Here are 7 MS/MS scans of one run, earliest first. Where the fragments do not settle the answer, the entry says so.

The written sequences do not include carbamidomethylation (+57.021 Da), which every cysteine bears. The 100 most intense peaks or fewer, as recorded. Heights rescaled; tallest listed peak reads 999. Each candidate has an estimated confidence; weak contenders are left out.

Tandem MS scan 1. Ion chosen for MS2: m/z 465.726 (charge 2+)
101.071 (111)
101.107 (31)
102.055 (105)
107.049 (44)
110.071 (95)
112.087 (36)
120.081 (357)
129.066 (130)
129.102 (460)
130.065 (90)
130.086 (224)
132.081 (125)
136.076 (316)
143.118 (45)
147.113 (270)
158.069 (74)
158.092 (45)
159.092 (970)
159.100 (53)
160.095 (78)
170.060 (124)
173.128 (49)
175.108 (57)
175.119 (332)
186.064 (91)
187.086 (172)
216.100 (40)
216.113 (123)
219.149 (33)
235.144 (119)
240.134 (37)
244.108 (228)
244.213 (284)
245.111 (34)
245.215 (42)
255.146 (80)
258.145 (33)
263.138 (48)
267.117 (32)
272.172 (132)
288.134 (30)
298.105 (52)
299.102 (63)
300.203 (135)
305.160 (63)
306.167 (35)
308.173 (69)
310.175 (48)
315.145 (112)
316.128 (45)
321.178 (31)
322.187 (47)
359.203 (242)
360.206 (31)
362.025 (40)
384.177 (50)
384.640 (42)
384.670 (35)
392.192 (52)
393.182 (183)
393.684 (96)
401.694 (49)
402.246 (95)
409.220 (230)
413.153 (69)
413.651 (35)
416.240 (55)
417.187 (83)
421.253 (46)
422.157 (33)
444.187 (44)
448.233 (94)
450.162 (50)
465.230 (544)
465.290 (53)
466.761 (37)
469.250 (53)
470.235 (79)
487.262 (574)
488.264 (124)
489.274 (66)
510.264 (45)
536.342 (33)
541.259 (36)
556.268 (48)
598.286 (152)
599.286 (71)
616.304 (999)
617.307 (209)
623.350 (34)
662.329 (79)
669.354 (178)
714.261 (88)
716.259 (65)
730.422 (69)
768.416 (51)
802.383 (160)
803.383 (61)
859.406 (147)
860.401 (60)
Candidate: AGWEQSPR (high)
Formula: C40H59N13O13
Monoisotopic mass: 929.4355 Da
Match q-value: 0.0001
Neutral mass: 929.437 Da
Ion assignments:
a2	101.071
immonium E	102.055
immonium R-NH3	112.087
b2	129.066
y1-NH3	158.092
immonium W	159.092
immonium W 13C	160.095
y1	175.119
int. GW-CO	216.113
int. GW	244.108
int. GW 13C	245.111
y2-NH3	255.146
y2	272.172
int. WE-CO	288.134
b3	315.145
int. WE	316.128
y3	359.203
y3 13C	360.206
y6-NH3²⁺	393.182
y6-NH3²⁺ 13C	393.684
y6²⁺	401.694
b4	444.187
y4-H2O	469.250
y4-NH3	470.235
y4	487.262
y4 13C	488.264
y5	616.304
y5 13C	617.307
y6	802.383
y6 13C	803.383
y7	859.406
y7 13C	860.401

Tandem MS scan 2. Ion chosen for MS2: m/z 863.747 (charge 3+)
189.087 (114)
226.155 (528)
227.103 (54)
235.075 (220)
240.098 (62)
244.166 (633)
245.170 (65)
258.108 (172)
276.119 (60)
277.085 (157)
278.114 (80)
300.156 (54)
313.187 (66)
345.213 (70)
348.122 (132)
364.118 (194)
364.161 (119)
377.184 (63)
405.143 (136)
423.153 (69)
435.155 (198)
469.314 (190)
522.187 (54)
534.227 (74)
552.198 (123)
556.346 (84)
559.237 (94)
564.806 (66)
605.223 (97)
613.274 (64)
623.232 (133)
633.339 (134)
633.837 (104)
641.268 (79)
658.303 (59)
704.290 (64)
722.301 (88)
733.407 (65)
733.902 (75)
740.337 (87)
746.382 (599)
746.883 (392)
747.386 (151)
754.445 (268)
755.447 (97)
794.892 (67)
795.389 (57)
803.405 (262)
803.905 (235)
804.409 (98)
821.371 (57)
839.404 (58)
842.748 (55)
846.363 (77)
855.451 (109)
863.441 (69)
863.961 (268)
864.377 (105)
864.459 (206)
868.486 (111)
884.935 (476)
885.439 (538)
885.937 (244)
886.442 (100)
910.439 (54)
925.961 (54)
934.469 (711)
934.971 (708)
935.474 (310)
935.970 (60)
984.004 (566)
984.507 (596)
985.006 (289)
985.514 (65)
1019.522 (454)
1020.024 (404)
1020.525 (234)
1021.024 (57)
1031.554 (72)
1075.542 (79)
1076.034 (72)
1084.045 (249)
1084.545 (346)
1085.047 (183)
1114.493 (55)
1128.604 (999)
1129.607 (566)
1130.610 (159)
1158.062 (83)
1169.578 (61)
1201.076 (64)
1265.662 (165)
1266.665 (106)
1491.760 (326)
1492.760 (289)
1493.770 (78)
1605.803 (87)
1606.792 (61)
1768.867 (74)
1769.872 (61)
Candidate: TSSM(+15.99)EAVVYNPEHPYNPTSPKPK (high)
Formula: C114H173N29O38S
Monoisotopic mass: 2588.2217 Da
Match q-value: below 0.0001
Neutral mass: 2588.219 Da
Ion assignments:
b2	189.087
y2-H2O	226.155
int. PE	227.103
int. SM(+15.99)	235.075
y2	244.166
y2 13C	245.170
b3-H2O	258.108
b3	276.119
int. M(+15.99)E	277.085
int. YN	278.114
int. EAV	300.156
int. SPK	313.187
int. M(+15.99)EA	348.122
int. SM(+15.99)E	364.118
int. PEH	364.161
int. VYN	377.184
b4-H2O	405.143
b4	423.153
int. SM(+15.99)EA	435.155
y4	469.314
b5	552.198
y5	556.346
b6-CH4SO	559.237
y10²⁺	564.806
b6-H2O	605.223
b6	623.232
y11²⁺	633.339
y11²⁺ 13C	633.837
b7-CH4SO	658.303
b7-H2O	704.290
b7	722.301
y13²⁺	746.382
y13²⁺ 13C	746.883
y13²⁺ 13C2	747.386
y7	754.445
y7 13C	755.447
y14-NH3²⁺	794.892
y14-NH3²⁺ 13C	795.389
y14²⁺	803.405
y14²⁺ 13C	803.905
y14²⁺ 13C2	804.409
b8	821.371
y8	868.486
y15²⁺	884.935
y15²⁺ 13C	885.439
y15²⁺ 13C2	885.937
y15²⁺ 13C3	886.442
y16-NH3²⁺	925.961
y16²⁺	934.469
y16²⁺ 13C	934.971
y16²⁺ 13C2	935.474
y16²⁺ 13C3	935.970
y17²⁺	984.004
y17²⁺ 13C	984.507
y17²⁺ 13C2	985.006
y17²⁺ 13C3	985.514
y18²⁺	1019.522
y18²⁺ 13C	1020.024
y18²⁺ 13C2	1020.525
y18²⁺ 13C3	1021.024
y9	1031.554
y19²⁺	1084.045
y19²⁺ 13C	1084.545
y19²⁺ 13C2	1085.047
y10	1128.604
y10 13C	1129.607
y10 13C2	1130.610
y21²⁺	1201.076
y11	1265.662
y11 13C	1266.665
y13	1491.760
y13 13C	1492.760
y13 13C2	1493.770
y14	1605.803
y15	1768.867
y15 13C	1769.872

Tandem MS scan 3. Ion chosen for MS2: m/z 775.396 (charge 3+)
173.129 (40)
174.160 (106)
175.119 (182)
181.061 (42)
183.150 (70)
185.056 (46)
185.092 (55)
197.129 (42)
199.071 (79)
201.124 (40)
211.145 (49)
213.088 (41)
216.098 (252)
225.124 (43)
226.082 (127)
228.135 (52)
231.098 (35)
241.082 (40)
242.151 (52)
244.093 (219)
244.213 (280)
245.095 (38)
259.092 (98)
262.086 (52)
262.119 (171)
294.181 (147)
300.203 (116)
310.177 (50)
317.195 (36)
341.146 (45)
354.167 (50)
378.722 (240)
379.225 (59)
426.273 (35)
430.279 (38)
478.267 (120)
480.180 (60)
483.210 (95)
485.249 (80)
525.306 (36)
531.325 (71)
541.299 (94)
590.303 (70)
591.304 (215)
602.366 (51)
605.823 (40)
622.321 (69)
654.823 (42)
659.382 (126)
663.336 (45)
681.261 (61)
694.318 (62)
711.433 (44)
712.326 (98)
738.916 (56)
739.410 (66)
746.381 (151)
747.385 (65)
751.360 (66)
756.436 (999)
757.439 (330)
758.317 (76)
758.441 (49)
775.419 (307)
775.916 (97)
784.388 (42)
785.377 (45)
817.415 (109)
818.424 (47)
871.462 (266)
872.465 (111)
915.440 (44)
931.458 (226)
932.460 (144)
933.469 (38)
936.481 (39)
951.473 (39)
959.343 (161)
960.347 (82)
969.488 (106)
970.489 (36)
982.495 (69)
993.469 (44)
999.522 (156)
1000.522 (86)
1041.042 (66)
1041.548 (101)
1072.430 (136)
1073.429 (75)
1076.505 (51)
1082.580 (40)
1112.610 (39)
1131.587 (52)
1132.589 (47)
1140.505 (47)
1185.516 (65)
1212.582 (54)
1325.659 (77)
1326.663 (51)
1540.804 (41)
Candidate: NEPLSKDPTTELQDPGATIAAR (high)
Formula: C98H162N28O37
Monoisotopic mass: 2323.1656 Da
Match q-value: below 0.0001
Neutral mass: 2323.166 Da
Ion assignments:
int. LS-CO	173.129
y1	175.119
int. PL-CO	183.150
int. DP-CO	185.092
int. LS	201.124
int. PL	211.145
int. DP	213.088
a2	216.098
b2-H2O	226.082
int. TE	231.098
int. LQ	242.151
b2	244.093
b2 13C	245.095
y3	317.195
b3	341.146
y8²⁺	378.722
y8²⁺ 13C	379.225
int. PLSK	426.273
y4	430.279
y5	531.325
int. PLSKD	541.299
y6	602.366
b12-NH3²⁺	654.823
y7	659.382
b12²⁺	663.336
y8-NH3	739.410
y8	756.436
y8 13C	757.439
y8 13C2	758.441
b7	784.388
y9	871.462
y9 13C	872.465
b9	982.495
y10	999.522
y10 13C	1000.522
y20²⁺	1041.042
y20²⁺ 13C	1041.548
y11	1112.610
b11	1212.582
b12	1325.659
b12 13C	1326.663
y15	1540.804

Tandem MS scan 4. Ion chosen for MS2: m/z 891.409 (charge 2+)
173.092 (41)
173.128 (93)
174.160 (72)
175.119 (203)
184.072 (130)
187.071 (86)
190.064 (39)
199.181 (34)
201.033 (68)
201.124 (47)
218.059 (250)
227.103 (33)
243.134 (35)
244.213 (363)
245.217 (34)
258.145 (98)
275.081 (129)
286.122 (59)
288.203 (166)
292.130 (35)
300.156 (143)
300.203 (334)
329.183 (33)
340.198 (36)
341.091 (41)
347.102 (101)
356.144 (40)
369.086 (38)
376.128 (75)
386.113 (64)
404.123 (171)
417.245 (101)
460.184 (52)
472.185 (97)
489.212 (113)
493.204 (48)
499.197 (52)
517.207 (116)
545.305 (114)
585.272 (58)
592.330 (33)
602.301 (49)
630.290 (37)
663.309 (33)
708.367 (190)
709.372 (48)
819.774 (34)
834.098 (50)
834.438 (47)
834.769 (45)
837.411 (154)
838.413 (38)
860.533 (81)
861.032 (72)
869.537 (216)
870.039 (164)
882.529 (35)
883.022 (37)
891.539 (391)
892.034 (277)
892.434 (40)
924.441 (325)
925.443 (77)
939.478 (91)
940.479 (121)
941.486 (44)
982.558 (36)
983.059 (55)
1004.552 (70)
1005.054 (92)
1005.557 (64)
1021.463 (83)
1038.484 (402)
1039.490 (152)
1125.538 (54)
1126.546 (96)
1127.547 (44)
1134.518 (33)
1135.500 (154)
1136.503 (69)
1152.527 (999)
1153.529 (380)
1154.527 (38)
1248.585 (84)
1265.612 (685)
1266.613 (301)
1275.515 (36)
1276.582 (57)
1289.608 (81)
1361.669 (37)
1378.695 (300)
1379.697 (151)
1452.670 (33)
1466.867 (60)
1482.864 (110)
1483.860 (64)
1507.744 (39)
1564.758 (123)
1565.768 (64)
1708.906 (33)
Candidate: GCGELLNNSEYQEIR (high)
Formula: C73H116N22O28S
Monoisotopic mass: 1780.8050 Da
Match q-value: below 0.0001
Neutral mass: 1780.803 Da
Ion assignments:
y1	175.119
int. GE	187.071
a2	190.064
b2	218.059
int. EL	243.134
b3	275.081
y2	288.203
int. YQ	292.130
int. GEL	300.156
int. CGE	347.102
a4	376.128
b4-H2O	386.113
b4	404.123
y3	417.245
int. CGEL	460.184
a5	489.212
b5-H2O	499.197
b5	517.207
y4	545.305
a6	602.301
b6	630.290
y5	708.367
y5 13C	709.372
y6	837.411
y6 13C	838.413
y7	924.441
y7 13C	925.443
y8-NH3	1021.463
y8	1038.484
y8 13C	1039.490
y9-H2O	1134.518
y9-NH3	1135.500
y9-NH3 13C	1136.503
y9	1152.527
y9 13C	1153.529
y9 13C2	1154.527
y10-NH3	1248.585
y10	1265.612
y10 13C	1266.613
y11-NH3	1361.669
y11	1378.695
y11 13C	1379.697
y12	1507.744
y13	1564.758
y13 13C	1565.768

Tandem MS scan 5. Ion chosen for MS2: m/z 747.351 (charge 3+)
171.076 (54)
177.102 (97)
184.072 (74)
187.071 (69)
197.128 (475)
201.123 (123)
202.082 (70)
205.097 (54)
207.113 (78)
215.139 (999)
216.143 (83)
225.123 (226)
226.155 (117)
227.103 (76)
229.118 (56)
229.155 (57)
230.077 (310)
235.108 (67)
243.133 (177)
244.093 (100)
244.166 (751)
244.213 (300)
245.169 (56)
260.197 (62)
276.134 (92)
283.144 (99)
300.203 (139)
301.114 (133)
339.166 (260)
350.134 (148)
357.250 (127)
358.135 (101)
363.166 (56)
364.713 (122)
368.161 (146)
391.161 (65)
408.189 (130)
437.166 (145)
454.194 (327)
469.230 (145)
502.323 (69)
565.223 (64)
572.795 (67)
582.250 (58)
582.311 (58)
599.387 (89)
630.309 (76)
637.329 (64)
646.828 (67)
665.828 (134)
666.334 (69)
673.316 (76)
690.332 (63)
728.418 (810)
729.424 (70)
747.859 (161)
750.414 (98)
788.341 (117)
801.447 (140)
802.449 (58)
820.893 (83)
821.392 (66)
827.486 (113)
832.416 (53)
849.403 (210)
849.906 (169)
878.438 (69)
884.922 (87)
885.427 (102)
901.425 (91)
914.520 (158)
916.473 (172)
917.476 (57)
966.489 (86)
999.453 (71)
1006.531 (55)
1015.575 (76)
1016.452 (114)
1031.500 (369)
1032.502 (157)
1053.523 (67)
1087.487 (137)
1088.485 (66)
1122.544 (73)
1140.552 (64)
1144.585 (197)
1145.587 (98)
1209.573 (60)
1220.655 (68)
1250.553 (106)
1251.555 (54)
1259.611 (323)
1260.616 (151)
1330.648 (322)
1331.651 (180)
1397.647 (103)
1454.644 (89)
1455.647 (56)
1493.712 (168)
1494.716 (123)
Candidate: ELNDAGFYADLDDSDNKLPK (high)
Formula: C97H146N24O37
Monoisotopic mass: 2239.0281 Da
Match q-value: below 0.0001
Neutral mass: 2239.031 Da
Ion assignments:
int. GF-CO	177.102
int. DA	187.071
int. ND-CO	202.082
int. GF	205.097
int. YA-CO	207.113
a2	215.139
a2 13C	216.143
b2-H2O	225.123
y2-H2O	226.155
int. DL	229.118
int. ND	230.077
int. YA	235.108
b2	243.133
int. DAG	244.093
y2	244.166
y2 13C	245.169
int. AGF	276.134
int. NDA	301.114
b3-H2O	339.166
int. YAD	350.134
y3	357.250
int. NDAG	358.135
int. GFY	368.161
int. DAGF	391.161
b4-H2O	454.194
y10²⁺	572.795
b6-H2O	582.250
y5	599.387
y11²⁺	630.309
y12²⁺	665.828
y12²⁺ 13C	666.334
y7	801.447
y7 13C	802.449
y14²⁺	820.893
y14²⁺ 13C	821.392
y15²⁺	849.403
y15²⁺ 13C	849.906
y16²⁺	884.922
y16²⁺ 13C	885.427
y8	916.473
y8 13C	917.476
y18²⁺	999.453
y9	1031.500
y9 13C	1032.502
y10	1144.585
y10 13C	1145.587
y11	1259.611
y11 13C	1260.616
y12	1330.648
y12 13C	1331.651
y13	1493.712
y13 13C	1494.716
Probably co-isolated: LSEIHGITDSSSTSVPELELK, charge 3, m/z 748.05; its peaks: b2 201.123, y2 260.197, y4 502.323, b6 637.329, y6 728.418, b7 750.414, y7 827.486, y8 914.520, b9 966.489, b10 1053.523, b11 1140.552

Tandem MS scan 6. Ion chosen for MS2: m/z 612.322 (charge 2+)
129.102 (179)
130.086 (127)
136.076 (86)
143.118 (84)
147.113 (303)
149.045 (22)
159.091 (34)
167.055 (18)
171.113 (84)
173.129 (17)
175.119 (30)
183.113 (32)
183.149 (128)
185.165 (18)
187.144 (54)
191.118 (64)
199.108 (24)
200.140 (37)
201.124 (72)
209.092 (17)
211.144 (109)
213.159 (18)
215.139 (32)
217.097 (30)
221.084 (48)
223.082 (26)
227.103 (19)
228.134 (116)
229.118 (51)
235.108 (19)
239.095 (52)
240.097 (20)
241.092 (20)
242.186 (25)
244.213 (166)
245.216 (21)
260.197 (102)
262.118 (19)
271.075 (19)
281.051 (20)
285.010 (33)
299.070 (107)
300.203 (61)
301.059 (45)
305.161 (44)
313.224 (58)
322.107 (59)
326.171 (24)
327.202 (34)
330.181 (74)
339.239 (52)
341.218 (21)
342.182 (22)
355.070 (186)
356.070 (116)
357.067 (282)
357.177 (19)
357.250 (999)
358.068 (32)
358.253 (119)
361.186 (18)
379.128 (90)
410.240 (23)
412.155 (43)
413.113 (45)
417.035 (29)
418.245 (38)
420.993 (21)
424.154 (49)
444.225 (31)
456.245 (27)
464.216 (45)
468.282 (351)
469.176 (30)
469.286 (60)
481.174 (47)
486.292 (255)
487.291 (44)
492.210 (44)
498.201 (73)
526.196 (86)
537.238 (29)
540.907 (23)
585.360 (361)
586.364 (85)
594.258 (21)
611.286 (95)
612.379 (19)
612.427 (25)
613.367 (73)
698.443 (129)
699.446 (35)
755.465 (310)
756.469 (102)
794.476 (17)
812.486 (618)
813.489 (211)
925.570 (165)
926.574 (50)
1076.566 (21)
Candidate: QM(+15.99)SYLDIPIK (low) / QM(+15.99)SYLDIIPK (very low)
Neutral mass: 1222.629 Da
Ion assignments for the leading candidate:
y1-H2O	129.102
y1-NH3	130.086
immonium Y	136.076
y1	147.113
y2-H2O	242.186
y2	260.197
int. DIP	326.171
y3-H2O	339.239
y3	357.250
y3 13C	358.253
a4	498.201
b4	526.196
y5	585.360
y5 13C	586.364
y6	698.443
y6 13C	699.446

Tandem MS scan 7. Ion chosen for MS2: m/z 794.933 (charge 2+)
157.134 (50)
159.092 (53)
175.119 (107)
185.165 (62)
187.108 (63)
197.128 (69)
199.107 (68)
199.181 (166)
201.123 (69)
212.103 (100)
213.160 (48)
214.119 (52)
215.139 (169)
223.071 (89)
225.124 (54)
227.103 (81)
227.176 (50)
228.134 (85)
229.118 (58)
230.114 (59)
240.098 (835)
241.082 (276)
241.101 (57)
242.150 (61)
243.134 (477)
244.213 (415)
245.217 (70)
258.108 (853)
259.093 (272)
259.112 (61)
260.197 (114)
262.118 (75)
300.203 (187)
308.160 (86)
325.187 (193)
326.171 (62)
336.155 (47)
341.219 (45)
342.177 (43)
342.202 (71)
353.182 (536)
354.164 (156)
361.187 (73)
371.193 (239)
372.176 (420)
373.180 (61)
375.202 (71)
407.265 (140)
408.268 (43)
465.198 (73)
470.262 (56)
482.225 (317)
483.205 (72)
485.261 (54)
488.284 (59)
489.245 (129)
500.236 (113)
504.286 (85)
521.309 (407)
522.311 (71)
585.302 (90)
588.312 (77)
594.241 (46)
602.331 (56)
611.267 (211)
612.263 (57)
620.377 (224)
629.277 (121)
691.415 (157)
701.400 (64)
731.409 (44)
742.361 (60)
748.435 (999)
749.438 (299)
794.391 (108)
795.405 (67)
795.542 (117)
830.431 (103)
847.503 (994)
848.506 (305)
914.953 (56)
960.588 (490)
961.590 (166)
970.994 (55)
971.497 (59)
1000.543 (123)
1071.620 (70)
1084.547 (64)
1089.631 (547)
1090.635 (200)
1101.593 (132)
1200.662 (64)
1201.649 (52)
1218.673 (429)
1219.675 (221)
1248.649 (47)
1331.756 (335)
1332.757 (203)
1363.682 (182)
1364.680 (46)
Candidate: EQLEEIVGAVNFLK (high)
Formula: C72H117N17O23
Monoisotopic mass: 1587.8508 Da
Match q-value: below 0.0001
Neutral mass: 1587.851 Da
Ion assignments:
int. IV-CO	185.165
int. IV	213.160
int. VN	214.119
int. LE-CO	215.139
int. LE-H2O	225.124
int. VGA	228.134
a2	230.114
b2-H2O	240.098
b2-NH3	241.082
b2-H2O 13C	241.101
int. QL	242.150
int. LE	243.134
b2	258.108
int. EE	259.093
b2 13C	259.112
y2	260.197
int. NF	262.118
int. IVGA	341.219
int. GAVN	342.177
int. EIV	342.202
b3-H2O	353.182
b3-NH3	354.164
int. VNF	361.187
b3	371.193
int. LEE	372.176
int. LEE 13C	373.180
int. NFL	375.202
y3	407.265
y3 13C	408.268
b4-H2O	482.225
b4-NH3	483.205
int. LEEI	485.261
b4	500.236
y4-NH3	504.286
y4	521.309
y4 13C	522.311
b5-H2O	611.267
y5	620.377
b5	629.277
y6	691.415
y7-NH3	731.409
b6	742.361
y7	748.435
y7 13C	749.438
y8	847.503
y8 13C	848.506
y9	960.588
y9 13C	961.590
y10-H2O	1071.620
y10	1089.631
y10 13C	1090.635
y11-H2O	1200.662
y11-NH3	1201.649
y11	1218.673
y11 13C	1219.675
y12	1331.756
y12 13C	1332.757

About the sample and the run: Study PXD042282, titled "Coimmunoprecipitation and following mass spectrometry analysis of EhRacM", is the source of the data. Sample: Entamoeba histolytica HM-1:IMSS. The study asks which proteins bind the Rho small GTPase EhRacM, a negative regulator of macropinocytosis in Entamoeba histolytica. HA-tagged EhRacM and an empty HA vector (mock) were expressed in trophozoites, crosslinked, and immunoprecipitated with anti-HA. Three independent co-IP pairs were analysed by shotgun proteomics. Recorded for this sample: strain: HM-1:IMSS; material: trophozoites; genotype: empty vector (pEhEx-HA mock); treatment: DSP crosslinking; medium: BIS medium; extract: anti-HA co-immunoprecipitation eluate. The proteins underwent trypsin digestion. The spectra were recorded on Orbitrap Fusion Lumos.